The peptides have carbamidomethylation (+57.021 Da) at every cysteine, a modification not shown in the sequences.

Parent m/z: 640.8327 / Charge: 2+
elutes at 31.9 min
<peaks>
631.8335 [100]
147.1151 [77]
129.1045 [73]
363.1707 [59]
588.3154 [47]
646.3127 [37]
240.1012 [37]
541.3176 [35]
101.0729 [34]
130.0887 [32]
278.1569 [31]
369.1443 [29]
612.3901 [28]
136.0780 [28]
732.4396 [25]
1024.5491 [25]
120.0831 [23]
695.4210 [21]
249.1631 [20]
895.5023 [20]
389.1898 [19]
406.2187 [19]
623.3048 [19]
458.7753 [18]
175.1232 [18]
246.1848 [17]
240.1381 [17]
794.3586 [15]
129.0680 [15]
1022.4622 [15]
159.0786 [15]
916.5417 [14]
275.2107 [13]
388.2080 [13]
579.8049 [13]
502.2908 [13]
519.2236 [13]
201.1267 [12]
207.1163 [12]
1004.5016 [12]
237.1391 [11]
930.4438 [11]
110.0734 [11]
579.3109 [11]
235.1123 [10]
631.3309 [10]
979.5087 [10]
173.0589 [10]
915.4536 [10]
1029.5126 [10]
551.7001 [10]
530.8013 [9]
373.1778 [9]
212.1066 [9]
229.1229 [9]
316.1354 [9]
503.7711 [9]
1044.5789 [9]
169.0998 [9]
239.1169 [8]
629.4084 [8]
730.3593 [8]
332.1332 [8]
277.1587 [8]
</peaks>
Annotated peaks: 101.0729 is a1, 129.1045 is y1-H2O, 130.0887 is y1-NH3, 136.0780 is immonium Y, 147.1151 is y1, 239.1169 is b2-H2O, 240.1012 is b2-NH3, 275.2107 is y2, 369.1443 is b3-NH3, 503.7711 is y8-H2O(2+), 631.8335 is prec-H2O(2+), 732.4396 is y6, 895.5023 is y7, 1024.5491 is y8
Top candidate: QQEYSEQLKK (prob. 99%)
Monoisotopic mass: 1279.6408 Da | Mass error: +7.8 ppm | Share of listed intensity explained: 39% | Backbone bonds with an ion: 5 of 9 | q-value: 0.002 | Cleavage: one end was not made by the enzyme

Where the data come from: Experimental condition: material: bacterial cells; medium: meat simulation medium; time: exponential growth phase. Cleaved with trypsin. Spectra were acquired by HCD fragmentation; the instrument was Q Exactive HF-X.